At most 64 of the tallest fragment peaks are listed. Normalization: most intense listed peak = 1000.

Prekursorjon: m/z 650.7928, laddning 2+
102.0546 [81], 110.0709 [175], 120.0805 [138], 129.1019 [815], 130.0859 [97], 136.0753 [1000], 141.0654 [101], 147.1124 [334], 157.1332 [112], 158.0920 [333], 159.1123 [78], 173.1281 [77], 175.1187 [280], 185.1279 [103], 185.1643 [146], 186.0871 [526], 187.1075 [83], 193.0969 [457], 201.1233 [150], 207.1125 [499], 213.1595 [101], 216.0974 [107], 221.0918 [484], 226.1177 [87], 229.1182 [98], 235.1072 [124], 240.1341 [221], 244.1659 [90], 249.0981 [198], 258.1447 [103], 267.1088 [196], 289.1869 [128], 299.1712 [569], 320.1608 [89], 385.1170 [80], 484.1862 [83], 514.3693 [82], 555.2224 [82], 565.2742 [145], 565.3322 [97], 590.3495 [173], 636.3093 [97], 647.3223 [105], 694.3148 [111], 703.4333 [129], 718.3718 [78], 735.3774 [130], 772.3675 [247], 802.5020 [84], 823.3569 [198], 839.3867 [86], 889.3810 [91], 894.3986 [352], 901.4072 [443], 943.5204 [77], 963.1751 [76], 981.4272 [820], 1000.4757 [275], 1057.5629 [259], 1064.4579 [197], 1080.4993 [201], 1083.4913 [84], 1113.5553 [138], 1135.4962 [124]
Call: GYVSAEENREF, probability 99%
Chemical formula: C56H81N15O21 | Precursor error: -1.6 ppm | Matched intensity: 34% | Protein's organism: Prevotella intermedia | Precursor neutral mass: 1299.571 Da | Order taken from the database: G1-Y2, N8-E10
Marked peaks:
102.0546 [81] <Imm-E>, 110.0709 [175] <?>, 120.0805 [138] <Imm-F>, 129.1019 [815] <?>, 130.0859 [97] <?>, 136.0753 [1000] <Imm-Y>, 141.0654 [101] <?>, 147.1124 [334] <?>, 157.1332 [112] <?>, 158.0920 [333] <?>, 159.1123 [78] <?>, 173.1281 [77] <?>, 175.1187 [280] <?>, 185.1279 [103] <?>, 185.1643 [146] <?>, 186.0871 [526] <?>, 187.1075 [83] <?>, 193.0969 [457] <a2+>, 201.1233 [150] <?>, 207.1125 [499] <?>, 213.1595 [101] <?>, 216.0974 [107] <?>, 221.0918 [484] <b2+>, 226.1177 [87] <?>, 229.1182 [98] <?>, 235.1072 [124] <?>, 240.1341 [221] <int. VSA-H2O>, 244.1659 [90] <?>, 249.0981 [198] <?>, 258.1447 [103] <int. VSA>, 267.1088 [196] <?>, 289.1869 [128] <?>, 299.1712 [569] <?>, 320.1608 [89] <b3+>, 385.1170 [80] <?>, 484.1862 [83] <?>, 514.3693 [82] <?>, 555.2224 [82] <?>, 565.2742 [145] <y4+>, 565.3322 [97] <?>, 590.3495 [173] <?>, 636.3093 [97] <?>, 647.3223 [105] <?>, 694.3148 [111] <y5+>, 703.4333 [129] <?>, 718.3718 [78] <?>, 735.3774 [130] <?>, 772.3675 [247] <?>, 802.5020 [84] <?>, 823.3569 [198] <y6+>, 839.3867 [86] <?>, 889.3810 [91] <?>, 894.3986 [352] <y7+>, 901.4072 [443] <?>, 943.5204 [77] <?>, 963.1751 [76] <?>, 981.4272 [820] <y8+>, 1000.4757 [275] <?>, 1057.5629 [259] <?>, 1064.4579 [197] <?>, 1080.4993 [201] <y9+>, 1083.4913 [84] <?>, 1113.5553 [138] <?>, 1135.4962 [124] <b10+>

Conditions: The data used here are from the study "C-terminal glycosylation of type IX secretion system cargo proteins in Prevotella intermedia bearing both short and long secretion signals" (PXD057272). This sample is of Prevotella intermedia ATCC 25611 = DSM 20706 origin. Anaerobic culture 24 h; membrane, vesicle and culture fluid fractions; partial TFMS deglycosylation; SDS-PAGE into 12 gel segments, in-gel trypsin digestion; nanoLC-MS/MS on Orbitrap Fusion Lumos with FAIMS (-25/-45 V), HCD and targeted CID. Recorded for this sample: strain: ATCC 25611; medium: brain-heart infusion and tryptic soy broth with hemin, vitamin K and cysteine; time: 24 h growth. Protein digestion was performed with trypsin. Tandem mass spectra were obtained on Orbitrap Fusion Lumos.